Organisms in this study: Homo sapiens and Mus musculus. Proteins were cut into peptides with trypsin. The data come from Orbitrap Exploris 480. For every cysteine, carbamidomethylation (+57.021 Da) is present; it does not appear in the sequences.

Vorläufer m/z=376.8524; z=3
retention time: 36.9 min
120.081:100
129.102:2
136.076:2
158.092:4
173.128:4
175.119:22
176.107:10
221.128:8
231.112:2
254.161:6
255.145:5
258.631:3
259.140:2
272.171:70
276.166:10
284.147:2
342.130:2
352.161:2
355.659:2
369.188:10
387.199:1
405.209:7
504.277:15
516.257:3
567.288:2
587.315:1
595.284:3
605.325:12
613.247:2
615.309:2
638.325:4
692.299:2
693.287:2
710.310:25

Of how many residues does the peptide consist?
A total of 9 residues.

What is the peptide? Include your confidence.
FPRDPEDPR (confident)

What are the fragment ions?
120.081: immonium F; 158.092: y1-NH3; 175.119: y1; 254.161: y2-H2O; 255.145: y2-NH3; 258.631: b4²⁺; 272.171: y2; 342.130: int DPE; 355.659: y6-H2O²⁺; 369.188: y3-H2O; 387.199: y3; 516.257: b4; 595.284: y5-H2O; 710.310: y6-H2O